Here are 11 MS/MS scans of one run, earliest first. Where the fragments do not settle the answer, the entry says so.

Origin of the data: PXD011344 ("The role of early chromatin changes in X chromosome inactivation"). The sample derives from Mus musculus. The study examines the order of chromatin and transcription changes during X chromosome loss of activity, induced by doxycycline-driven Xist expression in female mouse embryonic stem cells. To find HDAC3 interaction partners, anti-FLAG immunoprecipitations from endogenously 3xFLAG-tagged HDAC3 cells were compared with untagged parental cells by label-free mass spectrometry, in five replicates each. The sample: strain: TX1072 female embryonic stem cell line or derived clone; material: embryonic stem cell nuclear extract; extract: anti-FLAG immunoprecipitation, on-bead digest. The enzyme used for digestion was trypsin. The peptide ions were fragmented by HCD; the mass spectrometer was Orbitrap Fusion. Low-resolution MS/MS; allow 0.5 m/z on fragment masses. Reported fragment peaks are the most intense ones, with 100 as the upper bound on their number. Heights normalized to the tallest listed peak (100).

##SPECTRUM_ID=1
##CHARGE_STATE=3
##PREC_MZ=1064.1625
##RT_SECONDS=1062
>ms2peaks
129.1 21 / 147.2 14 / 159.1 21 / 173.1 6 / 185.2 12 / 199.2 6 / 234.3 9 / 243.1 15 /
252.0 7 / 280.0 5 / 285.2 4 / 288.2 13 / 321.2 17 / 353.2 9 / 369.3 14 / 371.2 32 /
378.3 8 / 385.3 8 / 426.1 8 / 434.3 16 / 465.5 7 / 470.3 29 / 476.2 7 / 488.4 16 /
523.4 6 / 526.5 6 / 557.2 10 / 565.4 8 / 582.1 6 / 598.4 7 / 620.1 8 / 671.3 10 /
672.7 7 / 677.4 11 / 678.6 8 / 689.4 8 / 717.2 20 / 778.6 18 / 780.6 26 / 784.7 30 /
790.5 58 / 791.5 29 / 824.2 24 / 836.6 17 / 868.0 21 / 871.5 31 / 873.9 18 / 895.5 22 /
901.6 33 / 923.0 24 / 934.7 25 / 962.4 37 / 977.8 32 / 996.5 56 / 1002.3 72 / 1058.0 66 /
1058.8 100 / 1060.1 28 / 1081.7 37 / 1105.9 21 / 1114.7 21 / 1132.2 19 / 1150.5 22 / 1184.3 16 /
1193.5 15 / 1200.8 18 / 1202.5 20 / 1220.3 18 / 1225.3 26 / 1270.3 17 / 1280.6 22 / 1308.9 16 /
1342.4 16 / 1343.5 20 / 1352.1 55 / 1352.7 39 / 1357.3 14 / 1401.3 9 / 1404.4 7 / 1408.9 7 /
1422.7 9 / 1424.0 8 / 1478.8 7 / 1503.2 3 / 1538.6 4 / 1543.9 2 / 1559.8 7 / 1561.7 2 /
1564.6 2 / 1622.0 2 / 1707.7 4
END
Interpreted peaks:
- y1-H2O, 129.1
- y1, 147.2
- a2, 159.1
- y2, 234.3
- b3, 288.2
- y3, 321.2
- b4-H2O, 371.2
- y4, 434.3
- b5-H2O, 470.3
- b5, 488.4
- b6-H2O, 557.2
- y5, 565.4
- y14^2, 780.6
- y7, 790.5
- y7 isotope, 791.5
- y15^2, 824.2
- y25^3, 901.6
- y26^3, 934.7
- y9, 962.4
- precursor-H2O^3, 1058.0
- y20^2, 1081.7
- b21^2, 1114.7
- y21^2, 1150.5
- y22^2, 1193.5
- b23^2, 1200.8
- y25^2, 1352.1
- y26^2, 1401.3
- y13, 1422.7
- b28^2, 1478.8
- b15, 1543.9
- y14, 1559.8
Peptide matches:
1. SVTTVSTQSHNQSSVSHEDTDTAPQMLSSK via the M+1 peak (0.99)

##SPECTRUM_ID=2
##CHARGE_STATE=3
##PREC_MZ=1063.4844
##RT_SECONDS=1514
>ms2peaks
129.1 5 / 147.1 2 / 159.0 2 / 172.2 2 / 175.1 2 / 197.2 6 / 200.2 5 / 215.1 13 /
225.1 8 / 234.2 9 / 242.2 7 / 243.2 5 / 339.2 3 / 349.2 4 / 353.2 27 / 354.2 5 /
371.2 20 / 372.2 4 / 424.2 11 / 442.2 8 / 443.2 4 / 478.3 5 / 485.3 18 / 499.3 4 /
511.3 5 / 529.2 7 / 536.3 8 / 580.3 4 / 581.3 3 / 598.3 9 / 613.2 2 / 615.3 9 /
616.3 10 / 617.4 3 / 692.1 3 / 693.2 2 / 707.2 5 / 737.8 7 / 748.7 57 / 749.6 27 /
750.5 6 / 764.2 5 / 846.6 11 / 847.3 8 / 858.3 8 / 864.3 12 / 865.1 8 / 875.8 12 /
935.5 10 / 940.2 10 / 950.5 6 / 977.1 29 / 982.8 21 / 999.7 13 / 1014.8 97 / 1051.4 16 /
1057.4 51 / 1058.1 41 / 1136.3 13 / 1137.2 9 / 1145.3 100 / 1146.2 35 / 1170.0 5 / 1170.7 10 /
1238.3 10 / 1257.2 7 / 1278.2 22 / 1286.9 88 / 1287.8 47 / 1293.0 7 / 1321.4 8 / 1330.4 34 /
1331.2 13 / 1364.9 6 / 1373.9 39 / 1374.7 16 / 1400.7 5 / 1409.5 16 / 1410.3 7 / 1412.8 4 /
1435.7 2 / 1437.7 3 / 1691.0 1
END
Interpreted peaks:
- y1-H2O, 129.1
- y1, 147.1
- imm. W, 159.0
- a2, 215.1
- b2-H2O, 225.1
- y2, 234.2
- y3, 349.2
- b3-H2O, 353.2
- b3, 371.2
- b3 isotope, 372.2
- b4-H2O, 424.2
- b4, 442.2
- y4, 478.3
- b5-H2O, 511.3
- b5, 529.2
- b6-H2O or y5-NH3, 598.3
- y5, 615.3
- b6, 616.3
- b6 isotope, 617.4
- y19^3, 764.2
- y15^2, 935.5
- y24^3, 940.2
- y8, 950.5
- y25^3, 982.8
- b26^3 or y26-H2O^3, 1014.8
- precursor-H2O^3, 1057.4
- y19^2, 1145.3
- b20^2, 1170.7
- y20^2, 1238.3
- y21-H2O^2, 1278.2
- y21^2, 1286.9
- y22^2, 1330.4
- y23^2, 1373.9
- y24-H2O^2, 1400.7
- y24^2, 1409.5
- y12, 1435.7
Peptide matches:
1. ELQASSPWPGHQ(+0.98)YRDQQTQTSFHEDSK (0.50)
2. ELQASSPWPGHQYRDQQTQTSFHEDSK via the M+1 peak (0.20)
3. ELQASSPWPGHQYRDQQTQ(+0.98)TSFHEDSK (0.05)
4. ELQASSPWPGHQYRDQ(+0.98)QTQTSFHEDSK (0.05)

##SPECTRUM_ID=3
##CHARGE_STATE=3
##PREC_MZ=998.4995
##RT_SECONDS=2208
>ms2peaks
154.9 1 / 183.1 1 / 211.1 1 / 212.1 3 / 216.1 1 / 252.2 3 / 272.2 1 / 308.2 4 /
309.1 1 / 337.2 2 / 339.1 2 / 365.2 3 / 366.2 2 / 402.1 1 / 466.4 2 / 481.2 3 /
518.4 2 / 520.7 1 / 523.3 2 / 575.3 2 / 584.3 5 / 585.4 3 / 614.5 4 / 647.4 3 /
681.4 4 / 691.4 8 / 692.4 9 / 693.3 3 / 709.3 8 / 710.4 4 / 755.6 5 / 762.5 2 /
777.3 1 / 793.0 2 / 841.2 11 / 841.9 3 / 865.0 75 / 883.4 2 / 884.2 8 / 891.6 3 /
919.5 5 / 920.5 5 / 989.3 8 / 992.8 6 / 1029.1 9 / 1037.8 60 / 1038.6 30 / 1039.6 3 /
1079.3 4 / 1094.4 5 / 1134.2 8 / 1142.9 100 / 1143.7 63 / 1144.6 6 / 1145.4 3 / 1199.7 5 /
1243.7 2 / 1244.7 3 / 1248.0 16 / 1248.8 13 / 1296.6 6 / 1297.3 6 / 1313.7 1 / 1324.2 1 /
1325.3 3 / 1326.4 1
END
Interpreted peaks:
- b6-H2O, 481.2
- y5, 584.3
- y5 isotope, 585.4
- b8-H2O, 691.4
- y22^3 or b8-NH3, 692.4
- b8, 709.3
- b8 isotope, 710.4
- y24^3, 762.5
- y18^2, 841.2
- y27^3, 865.0
- b10, 919.5
- y21^2, 989.3
- precursor-H2O^3, 992.8
- y22-H2O^2, 1029.1
- y22^2, 1037.8
- y24-H2O^2, 1134.2
- y24^2, 1142.9
- y25^2, 1199.7
- y26^2, 1248.0
- y28^2, 1325.3
Peptide matches:
1. GEGTGPPLPLPPAQ(+0.98)PGAEGGGDRGAGDRPSPK (0.70)

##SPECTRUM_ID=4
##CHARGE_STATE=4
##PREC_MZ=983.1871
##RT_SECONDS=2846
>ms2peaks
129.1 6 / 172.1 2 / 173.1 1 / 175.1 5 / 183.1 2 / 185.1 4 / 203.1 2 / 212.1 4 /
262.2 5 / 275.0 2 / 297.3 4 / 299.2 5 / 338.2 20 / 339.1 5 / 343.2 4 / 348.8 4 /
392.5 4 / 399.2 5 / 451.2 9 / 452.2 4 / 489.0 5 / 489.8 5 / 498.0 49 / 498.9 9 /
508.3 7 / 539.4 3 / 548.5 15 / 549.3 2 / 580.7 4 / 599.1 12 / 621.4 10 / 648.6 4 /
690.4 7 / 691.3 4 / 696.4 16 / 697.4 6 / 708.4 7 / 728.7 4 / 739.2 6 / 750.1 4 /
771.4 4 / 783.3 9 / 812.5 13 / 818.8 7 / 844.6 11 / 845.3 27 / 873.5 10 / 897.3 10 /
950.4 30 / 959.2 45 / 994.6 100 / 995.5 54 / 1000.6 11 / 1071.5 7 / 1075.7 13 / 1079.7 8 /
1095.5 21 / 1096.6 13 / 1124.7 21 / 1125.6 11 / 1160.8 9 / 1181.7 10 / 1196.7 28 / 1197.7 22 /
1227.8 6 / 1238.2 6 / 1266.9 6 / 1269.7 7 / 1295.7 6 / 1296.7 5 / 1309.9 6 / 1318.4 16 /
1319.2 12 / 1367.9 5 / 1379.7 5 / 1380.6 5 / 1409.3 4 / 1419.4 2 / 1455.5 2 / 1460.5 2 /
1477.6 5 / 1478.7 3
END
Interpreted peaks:
- y1, 175.1
- b2-H2O, 183.1
- y2, 262.2
- b3, 338.2
- y6^2, 348.8
- y3, 399.2
- b4, 451.2
- y9^2, 498.0
- b5, 508.3
- y10^2, 548.5
- y11^2 or y5, 599.1
- b6, 621.4
- y6, 696.4
- y6 isotope, 697.4
- b7, 708.4
- y7, 783.3
- y8, 897.3
- y9, 994.6
- y9 isotope, 995.5
- b23-H3PO4^2, 1075.7
- y10, 1095.5
- y10 isotope, 1096.6
- b23^2, 1124.7
- y35^3, 1160.8
- y11, 1196.7
- y11 isotope, 1197.7
- y12, 1295.7
- y12 isotope, 1296.7
- b27^2 or b28-H3PO4^2, 1318.4
- b14-H3PO4, 1379.7
- b14-H3PO4 isotope, 1380.6
- b14, 1477.6
- b14 isotope, 1478.7
Peptide matches:
1. AEHLGLSGADS(+79.97)DEDPAKSASGGDLNGCVTTPNSPSLHSR (0.55)
2. AEHLGLS(+79.97)GADSDEDPAKSASGGDLNGCVTTPNSPSLHSR (0.20)
3. AEHLGLSGADSDEDPAKS(+79.97)ASGGDLNGCVTTPNSPSLHSR (0.05)
4. AEHLGLSGADSDEDPAKSAS(+79.97)GGDLNGCVTTPNSPSLHSR (0.05)
Too few site-determining ions to place the modification firmly.

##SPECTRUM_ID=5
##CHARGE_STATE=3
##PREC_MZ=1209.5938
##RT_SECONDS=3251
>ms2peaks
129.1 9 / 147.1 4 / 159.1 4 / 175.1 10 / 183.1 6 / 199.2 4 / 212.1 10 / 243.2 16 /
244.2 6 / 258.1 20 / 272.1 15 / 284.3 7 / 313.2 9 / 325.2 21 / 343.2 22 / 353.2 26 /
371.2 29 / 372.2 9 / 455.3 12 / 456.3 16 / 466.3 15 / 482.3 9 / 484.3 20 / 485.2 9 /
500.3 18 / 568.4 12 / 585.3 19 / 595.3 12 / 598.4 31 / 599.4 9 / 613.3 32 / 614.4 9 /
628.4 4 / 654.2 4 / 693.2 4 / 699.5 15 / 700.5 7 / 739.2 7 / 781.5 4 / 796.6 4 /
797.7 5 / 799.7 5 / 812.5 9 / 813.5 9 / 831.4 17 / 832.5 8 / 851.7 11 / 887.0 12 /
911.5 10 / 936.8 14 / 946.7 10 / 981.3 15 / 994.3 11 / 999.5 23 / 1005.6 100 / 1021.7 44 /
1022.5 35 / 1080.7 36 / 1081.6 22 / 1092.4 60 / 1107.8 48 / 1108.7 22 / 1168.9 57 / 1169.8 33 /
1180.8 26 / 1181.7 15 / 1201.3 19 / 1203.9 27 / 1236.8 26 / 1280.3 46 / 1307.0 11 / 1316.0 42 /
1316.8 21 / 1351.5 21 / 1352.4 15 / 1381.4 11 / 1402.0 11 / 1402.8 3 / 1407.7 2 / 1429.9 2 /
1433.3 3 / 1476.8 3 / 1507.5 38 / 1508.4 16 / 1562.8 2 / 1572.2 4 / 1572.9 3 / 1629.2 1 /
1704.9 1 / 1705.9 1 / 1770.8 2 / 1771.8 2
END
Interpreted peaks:
- y1, 175.1
- b2-H2O, 183.1
- b3, 258.1
- y2, 272.1
- a4, 343.2
- b4-H2O, 353.2
- b4, 371.2
- b4 isotope, 372.2
- y8^2 or a5, 456.3
- b5-H2O, 466.3
- b5, 484.3
- b5 isotope, 485.2
- a6, 585.3
- b6-H2O, 595.3
- y5, 598.4
- y5 isotope, 599.4
- b6, 613.3
- b6 isotope, 614.4
- y6, 699.5
- y6 isotope, 700.5
- y7, 812.5
- y16^2, 887.0
- y8, 911.5
- y17^2, 936.8
- y18^2, 994.3
- y29^3, 1005.6
- y20^2, 1092.4
- precursor-H2O^3, 1203.9
- y23^2 or b25^2, 1236.8
- y24^2, 1280.3
- y25^2, 1316.0
- y26^2, 1351.5
- y27^2, 1402.0
- y29^2, 1507.5
- y30^2, 1572.2
Peptide matches:
1. EAGLLEPN(+0.98)TAASSSDPVDVSKEEGSDEVLTPTKPR (0.35)
2. EAGLLEPNTAASSSDPVDVSKEEGSDEVLTPTKPR via the M+1 peak (0.25)
Deamidation and a 13C precursor both add about 1 Da.

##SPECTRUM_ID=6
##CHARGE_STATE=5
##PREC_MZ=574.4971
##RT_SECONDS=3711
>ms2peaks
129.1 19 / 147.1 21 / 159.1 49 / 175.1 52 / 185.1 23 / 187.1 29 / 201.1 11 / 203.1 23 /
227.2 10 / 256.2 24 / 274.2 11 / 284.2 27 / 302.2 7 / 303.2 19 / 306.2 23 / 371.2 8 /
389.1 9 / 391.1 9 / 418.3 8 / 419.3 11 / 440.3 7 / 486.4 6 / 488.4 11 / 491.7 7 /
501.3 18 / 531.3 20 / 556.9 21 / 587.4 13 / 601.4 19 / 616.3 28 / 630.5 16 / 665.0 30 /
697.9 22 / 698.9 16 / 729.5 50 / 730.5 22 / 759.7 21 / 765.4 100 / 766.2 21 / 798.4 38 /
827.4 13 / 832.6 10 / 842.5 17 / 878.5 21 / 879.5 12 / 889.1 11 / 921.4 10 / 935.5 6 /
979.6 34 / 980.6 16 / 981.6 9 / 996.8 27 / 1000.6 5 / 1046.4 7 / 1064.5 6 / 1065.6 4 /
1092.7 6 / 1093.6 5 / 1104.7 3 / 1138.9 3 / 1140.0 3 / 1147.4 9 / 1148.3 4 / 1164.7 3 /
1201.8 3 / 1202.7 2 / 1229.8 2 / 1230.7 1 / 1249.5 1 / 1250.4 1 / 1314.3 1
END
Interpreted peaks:
- y1-H2O, 129.1
- y1, 147.1
- a2, 175.1
- b2-H2O, 185.1
- b2, 203.1
- a3, 274.2
- b3-H2O, 284.2
- b3, 302.2
- y2, 303.2
- b4-H2O, 371.2
- b4, 389.1
- y3, 418.3
- y4, 531.3
- y5, 630.5
- y16^3, 665.0
- y17^3 or b19^3, 697.9
- y12^2, 729.5
- y19^3, 765.4
- y20^3, 798.4
- y21^3, 827.4
- y7, 878.5
- y7 isotope, 879.5
- y14^2, 889.1
- a10, 935.5
- y8, 979.6
- y8 isotope, 980.6
- y16^2, 996.8
- y9, 1092.7
- y9 isotope, 1093.6
- y19^2, 1147.4
- y10, 1229.8
- y10 isotope, 1230.7
Peptide matches:
1. DSVSSVSDVSQYRVEHLTTFVLDRK via the M+1 peak (0.98)

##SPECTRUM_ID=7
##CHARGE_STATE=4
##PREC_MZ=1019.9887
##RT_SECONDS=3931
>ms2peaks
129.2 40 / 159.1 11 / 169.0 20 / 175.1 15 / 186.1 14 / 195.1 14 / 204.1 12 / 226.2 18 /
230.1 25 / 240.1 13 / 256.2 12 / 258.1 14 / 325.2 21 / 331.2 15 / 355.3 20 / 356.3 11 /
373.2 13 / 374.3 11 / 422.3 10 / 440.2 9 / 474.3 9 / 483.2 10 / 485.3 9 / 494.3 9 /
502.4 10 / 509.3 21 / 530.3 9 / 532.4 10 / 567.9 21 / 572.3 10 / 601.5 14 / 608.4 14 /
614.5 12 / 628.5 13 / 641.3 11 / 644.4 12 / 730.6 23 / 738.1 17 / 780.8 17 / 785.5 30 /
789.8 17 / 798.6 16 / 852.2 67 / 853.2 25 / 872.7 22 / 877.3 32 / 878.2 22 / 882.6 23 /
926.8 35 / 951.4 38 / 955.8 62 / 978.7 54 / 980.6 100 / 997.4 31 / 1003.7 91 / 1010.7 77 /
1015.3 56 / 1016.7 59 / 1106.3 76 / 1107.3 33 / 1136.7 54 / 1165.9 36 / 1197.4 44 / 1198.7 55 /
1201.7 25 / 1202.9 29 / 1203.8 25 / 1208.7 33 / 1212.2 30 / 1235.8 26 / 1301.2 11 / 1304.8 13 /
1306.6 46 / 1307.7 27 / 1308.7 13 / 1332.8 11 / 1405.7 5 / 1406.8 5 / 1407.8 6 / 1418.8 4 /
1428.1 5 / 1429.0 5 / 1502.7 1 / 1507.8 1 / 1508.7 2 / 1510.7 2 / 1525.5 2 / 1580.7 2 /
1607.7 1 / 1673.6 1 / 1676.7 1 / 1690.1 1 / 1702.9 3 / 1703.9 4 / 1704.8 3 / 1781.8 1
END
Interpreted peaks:
- y1-H2O, 129.2
- b2, 230.1
- y3, 331.2
- y11^2, 601.5
- y16^2, 852.2
- y19^2, 978.7
- precursor-H2O^4, 1015.3
- y22^2, 1106.3
- y11, 1201.7
- y28^2, 1428.1
- y16, 1702.9
- y16 isotope, 1703.9
Peptide matches:
1. TQGSSMSVDLESDVKDSVPASPGVPAADFPAETEQSKPSK via the M+1 peak (0.70)

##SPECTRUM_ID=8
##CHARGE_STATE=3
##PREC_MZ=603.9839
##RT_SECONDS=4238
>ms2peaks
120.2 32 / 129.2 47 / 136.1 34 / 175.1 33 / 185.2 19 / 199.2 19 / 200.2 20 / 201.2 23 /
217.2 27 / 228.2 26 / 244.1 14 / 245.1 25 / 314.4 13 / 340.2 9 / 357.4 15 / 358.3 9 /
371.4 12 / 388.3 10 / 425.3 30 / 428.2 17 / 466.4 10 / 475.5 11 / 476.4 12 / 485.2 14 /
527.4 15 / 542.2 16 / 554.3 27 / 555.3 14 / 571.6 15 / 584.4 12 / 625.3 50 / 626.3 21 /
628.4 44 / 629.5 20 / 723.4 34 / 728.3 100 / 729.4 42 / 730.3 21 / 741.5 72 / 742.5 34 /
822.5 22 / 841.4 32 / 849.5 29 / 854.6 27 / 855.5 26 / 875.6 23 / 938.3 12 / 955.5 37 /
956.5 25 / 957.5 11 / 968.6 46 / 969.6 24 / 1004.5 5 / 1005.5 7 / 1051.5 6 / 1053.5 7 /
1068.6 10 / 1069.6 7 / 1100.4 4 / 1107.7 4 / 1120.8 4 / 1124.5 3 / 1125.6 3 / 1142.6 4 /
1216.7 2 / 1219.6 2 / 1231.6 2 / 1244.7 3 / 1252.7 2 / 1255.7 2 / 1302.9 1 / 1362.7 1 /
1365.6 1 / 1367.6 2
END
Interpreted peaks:
- imm. Y, 136.1
- y1, 175.1
- y2-H2O, 244.1
- y2-NH3, 245.1
- b6^2, 371.4
- y3, 425.3
- b7^2, 428.2
- b8^2, 485.2
- b4, 527.4
- y4, 554.3
- y5, 625.3
- y5 isotope, 626.3
- b5 or b11^2, 628.4
- b6-H2O, 723.4
- y6, 728.3
- y6 isotope, 729.4
- b6, 741.5
- b6 isotope, 742.5
- y7, 841.4
- b7, 854.6
- y8, 955.5
- y8 isotope, 956.5
- b8, 968.6
- b8 isotope, 969.6
- y9-NH3, 1051.5
- y9, 1068.6
- y9 isotope, 1069.6
- b11, 1255.7
Peptide matches:
1. QRLETILNLCAEYSR via the M+1 peak (0.98)

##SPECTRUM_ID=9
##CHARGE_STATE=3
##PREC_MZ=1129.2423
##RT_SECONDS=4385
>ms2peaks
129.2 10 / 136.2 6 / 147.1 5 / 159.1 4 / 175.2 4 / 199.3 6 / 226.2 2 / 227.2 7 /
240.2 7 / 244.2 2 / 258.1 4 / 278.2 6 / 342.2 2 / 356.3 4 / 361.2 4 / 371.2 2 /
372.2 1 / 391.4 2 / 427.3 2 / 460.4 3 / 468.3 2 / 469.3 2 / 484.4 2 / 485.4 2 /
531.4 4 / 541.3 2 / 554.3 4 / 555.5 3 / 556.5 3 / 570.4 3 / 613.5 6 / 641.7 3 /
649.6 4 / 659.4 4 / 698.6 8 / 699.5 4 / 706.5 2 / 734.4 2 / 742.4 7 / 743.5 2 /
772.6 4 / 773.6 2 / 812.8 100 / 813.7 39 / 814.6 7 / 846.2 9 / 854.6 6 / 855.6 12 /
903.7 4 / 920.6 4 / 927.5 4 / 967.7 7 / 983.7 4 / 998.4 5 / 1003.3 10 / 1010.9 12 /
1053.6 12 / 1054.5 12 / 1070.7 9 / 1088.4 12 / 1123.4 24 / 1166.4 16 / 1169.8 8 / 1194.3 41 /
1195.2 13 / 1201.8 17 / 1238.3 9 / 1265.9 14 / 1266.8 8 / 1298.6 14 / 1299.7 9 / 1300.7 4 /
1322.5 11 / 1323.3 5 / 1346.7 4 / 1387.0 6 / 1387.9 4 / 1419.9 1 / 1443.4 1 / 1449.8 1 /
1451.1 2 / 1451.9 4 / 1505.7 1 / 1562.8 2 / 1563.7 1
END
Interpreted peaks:
- imm. W, 159.1
- y1, 175.2
- a2, 199.3
- b2, 227.2
- b3, 356.3
- y2, 361.2
- y3, 460.4
- b4, 484.4
- y4, 531.4
- b10^2, 556.5
- b5, 613.5
- y5, 659.4
- b6, 742.4
- b6 isotope, 743.5
- y6, 772.6
- y14^2, 846.2
- b7, 855.6
- b8, 983.7
- y17^2, 1003.3
- y27^3, 1010.9
- b20-H2O^2 or y28^3, 1053.6
- y19^2, 1088.4
- y21^2, 1166.4
- y22^2, 1201.8
- y23^2, 1265.9
- y24^2, 1322.5
- y25^2, 1387.0
- b14, 1451.9
- y12, 1505.7
Peptide matches:
1. LLEKEEIQAGVAVANEKGDEEQTMLQAVWR via the M+1 peak (0.80)
2. LLEKEEIQAGVAVAN(+0.98)EKGDEEQTMLQAVWR (0.20)
Deamidation and a 13C precursor both add about 1 Da.

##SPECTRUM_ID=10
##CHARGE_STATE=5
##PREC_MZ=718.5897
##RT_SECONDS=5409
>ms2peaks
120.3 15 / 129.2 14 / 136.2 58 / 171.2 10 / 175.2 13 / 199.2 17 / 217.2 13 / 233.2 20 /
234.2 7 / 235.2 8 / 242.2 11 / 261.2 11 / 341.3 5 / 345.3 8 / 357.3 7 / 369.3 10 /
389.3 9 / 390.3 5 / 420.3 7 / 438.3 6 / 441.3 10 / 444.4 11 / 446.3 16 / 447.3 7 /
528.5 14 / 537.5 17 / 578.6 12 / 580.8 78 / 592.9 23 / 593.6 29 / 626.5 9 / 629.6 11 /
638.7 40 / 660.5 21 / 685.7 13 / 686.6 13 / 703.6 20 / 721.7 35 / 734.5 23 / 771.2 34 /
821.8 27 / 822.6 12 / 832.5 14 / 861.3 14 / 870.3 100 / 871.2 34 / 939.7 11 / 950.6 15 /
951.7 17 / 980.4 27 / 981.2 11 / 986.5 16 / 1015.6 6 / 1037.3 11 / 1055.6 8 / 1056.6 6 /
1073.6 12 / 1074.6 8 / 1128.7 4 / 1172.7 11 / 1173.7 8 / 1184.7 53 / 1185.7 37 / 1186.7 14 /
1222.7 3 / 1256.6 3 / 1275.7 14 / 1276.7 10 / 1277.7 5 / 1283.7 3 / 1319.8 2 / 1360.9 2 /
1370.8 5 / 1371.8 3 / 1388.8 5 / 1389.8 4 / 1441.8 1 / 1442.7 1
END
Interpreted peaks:
- imm. Y, 136.2
- y1, 175.2
- a2, 233.2
- b2, 261.2
- b10^2, 537.5
- y16^3, 580.8
- y10^2, 592.9
- b12^2, 638.7
- y13^2, 721.7
- y20^3, 734.5
- y14^2, 771.2
- y15^2, 821.8
- y16^2, 870.3
- y8, 950.6
- y17^2, 951.7
- y18^2, 980.4
- b9, 986.5
- b19-H2O^2, 1015.6
- b10-H2O, 1055.6
- b10, 1073.6
- b10 isotope, 1074.6
- b11, 1172.7
- b11 isotope, 1173.7
- y10, 1184.7
- y10 isotope, 1185.7
- b12, 1275.7
- b12 isotope, 1276.7
- y11, 1283.7
- b25^2, 1319.8
- b13, 1388.8
- b13 isotope, 1389.8
- y13, 1441.8
Peptide matches:
1. FLEGVRNVASVCLQIGYPTVASVPHSIINGYKR via the M+1 peak (0.90)
2. FLEGVRNVASVCLQIGYPTVASVPHSIIN(+0.98)GYKR (0.05)
Deamidation and a 13C precursor both add about 1 Da.

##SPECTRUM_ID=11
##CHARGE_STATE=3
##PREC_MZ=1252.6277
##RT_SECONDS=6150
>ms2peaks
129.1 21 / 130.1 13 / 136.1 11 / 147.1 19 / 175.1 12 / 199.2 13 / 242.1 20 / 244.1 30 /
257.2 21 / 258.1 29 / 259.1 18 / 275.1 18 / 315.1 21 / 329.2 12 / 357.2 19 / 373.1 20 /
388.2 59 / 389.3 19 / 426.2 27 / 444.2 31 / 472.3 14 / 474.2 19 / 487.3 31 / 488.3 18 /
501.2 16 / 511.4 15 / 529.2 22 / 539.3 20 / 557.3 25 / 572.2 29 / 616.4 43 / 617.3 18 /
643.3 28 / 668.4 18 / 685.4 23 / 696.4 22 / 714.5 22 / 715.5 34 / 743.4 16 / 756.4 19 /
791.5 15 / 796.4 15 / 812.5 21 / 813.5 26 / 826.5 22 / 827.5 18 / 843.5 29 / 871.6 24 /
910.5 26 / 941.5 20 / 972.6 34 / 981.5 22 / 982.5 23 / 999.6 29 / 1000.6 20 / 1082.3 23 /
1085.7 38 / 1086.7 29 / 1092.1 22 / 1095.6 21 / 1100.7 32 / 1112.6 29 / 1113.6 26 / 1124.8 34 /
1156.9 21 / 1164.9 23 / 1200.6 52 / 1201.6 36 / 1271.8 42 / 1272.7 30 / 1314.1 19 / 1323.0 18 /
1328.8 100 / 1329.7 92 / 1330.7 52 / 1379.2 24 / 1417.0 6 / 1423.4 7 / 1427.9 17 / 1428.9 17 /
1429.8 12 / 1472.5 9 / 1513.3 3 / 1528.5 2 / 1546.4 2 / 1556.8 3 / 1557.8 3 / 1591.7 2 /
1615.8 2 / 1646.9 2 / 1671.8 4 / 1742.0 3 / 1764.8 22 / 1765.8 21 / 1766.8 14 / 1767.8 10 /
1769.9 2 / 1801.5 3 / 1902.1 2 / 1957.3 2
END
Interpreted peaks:
- y1-H2O, 129.1
- y1, 147.1
- y2-H2O, 257.2
- y2-NH3, 258.1
- y2, 275.1
- b3, 315.1
- y3, 388.2
- y3 isotope, 389.3
- b4-H2O, 426.2
- b4, 444.2
- y4, 487.3
- b5-H2O, 539.3
- b5, 557.3
- y5, 616.4
- y5 isotope, 617.3
- b6-NH3, 668.4
- b6, 685.4
- y13^2, 714.5
- y6, 715.5
- b7-NH3, 796.4
- b7, 813.5
- y7-NH3, 826.5
- y7, 843.5
- b15^2, 871.6
- y8, 972.6
- b8-H2O, 981.5
- b8-NH3, 982.5
- y9, 1085.7
- y9 isotope, 1086.7
- b9-NH3, 1095.6
- b19^2, 1100.7
- b9, 1112.6
- y10, 1200.6
- y10 isotope, 1201.6
- y11, 1271.8
- y11 isotope, 1272.7
- y24^2, 1323.0
- y12, 1328.8
- y12 isotope, 1329.7
- y25^2, 1379.2
- y13, 1427.9
- y13 isotope, 1428.9
- y26^2, 1472.5
- y14, 1556.8
- y14 isotope, 1557.8
- b15, 1742.0
- y17, 1902.1
Peptide matches:
1. EANELQQWITEKEAALTN(+0.98)EEVGADLEQVEVLQK (0.65)
2. EANELQQWITEKEAALTNEEVGADLEQVEVLQK via the M+1 peak (0.05)
Deamidation and a 13C precursor both add about 1 Da.